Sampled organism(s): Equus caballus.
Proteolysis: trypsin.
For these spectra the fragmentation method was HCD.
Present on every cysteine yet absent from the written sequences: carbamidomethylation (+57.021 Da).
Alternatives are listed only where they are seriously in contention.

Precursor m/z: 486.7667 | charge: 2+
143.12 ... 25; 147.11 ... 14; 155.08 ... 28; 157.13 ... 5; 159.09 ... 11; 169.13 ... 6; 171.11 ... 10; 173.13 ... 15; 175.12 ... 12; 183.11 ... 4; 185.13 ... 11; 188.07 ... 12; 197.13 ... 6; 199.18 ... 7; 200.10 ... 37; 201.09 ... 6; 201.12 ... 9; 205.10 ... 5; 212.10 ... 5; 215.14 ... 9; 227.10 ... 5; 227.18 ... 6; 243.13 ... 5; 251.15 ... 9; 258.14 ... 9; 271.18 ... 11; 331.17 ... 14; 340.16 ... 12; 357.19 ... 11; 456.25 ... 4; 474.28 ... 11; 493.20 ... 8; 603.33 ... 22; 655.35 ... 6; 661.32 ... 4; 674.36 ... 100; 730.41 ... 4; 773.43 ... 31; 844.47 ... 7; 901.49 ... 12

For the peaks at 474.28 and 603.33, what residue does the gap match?
The gap is 129.05, which matches glutamate (E), residue mass 129.04.

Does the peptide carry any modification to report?
None to report.

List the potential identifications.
{"AGAVAERLW": "99%"}

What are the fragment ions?
mz,ion
674.36,y5
200.10,b3
773.43,y6
143.12,internal AV-CO
603.33,y4
901.49,y8
474.28,y3
357.19,internal AER
159.09,imm. W
171.11,internal AV
844.47,y7
655.35,b7
201.09,internal AE
205.10,y1
456.25,internal VAER

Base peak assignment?
The ion observed at m/z 674.36 is y5. It represents the last 5 residues (AERLW), charge 1+.

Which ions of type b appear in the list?
b3 and b7.

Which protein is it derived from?
Beta-hexosaminidase (HEXA, A0A5F5PPC4), residues 477 to 485.